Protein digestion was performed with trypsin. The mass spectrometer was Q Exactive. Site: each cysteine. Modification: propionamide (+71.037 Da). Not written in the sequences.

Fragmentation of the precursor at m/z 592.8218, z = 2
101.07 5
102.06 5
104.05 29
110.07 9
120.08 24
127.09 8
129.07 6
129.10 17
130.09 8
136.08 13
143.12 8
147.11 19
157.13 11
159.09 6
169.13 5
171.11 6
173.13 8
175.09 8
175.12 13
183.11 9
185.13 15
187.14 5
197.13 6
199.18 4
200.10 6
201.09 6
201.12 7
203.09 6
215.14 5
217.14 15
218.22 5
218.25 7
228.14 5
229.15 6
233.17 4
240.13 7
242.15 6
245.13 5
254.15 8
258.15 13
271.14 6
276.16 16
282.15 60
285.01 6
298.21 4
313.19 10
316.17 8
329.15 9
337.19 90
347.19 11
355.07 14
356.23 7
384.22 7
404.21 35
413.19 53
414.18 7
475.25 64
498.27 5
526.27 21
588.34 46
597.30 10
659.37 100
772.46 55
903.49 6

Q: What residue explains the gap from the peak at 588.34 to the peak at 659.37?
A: Subtraction gives 71.03, which matches the residue mass of alanine (A) (71.04).

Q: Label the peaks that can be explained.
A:
147.11,y1 +K
276.16,y2 +E
347.19,y3 +A
404.21,y4 +G
475.25,y5 +A
588.34,y6 +I
659.37,y7 +A
772.46,y8 +L
903.49,y9 +M
282.15,b3 +[-17.0265]-QVA
413.19,b4 +M
526.27,b5 +L
597.30,b6 +A
129.10,y1-H2O
130.09,y1-NH3
258.15,y2-H2O
183.11,a2
254.15,a3
498.27,a5
129.07,internal AG
143.12,internal VA-CO
157.13,internal LA-CO
171.11,internal VA
175.09,internal AM-CO
185.13,internal LA
200.10,internal AGA
201.09,internal AE
203.09,internal AM
217.14,internal ML-CO
242.15,internal IAG
245.13,internal ML
298.21,internal LAI
313.19,internal AIAG
316.17,internal AML
329.15,internal AGAE
101.07,imm(Q)
102.06,imm(E)
104.05,imm(M)

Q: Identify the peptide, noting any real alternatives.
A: [-17.0265]-QVAMLAIAGAEK [very high]

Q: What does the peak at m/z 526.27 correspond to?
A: Peak m/z 526.27 -> b5: the first 5 residues (QVAML), charge 1+.

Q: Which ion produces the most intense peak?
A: mz=659.37; ion=y7; description=the last 7 residues (AIAGAEK), charge 1+

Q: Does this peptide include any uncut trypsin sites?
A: The peptide contains none.

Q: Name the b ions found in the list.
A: b3, b4, b5 and b6.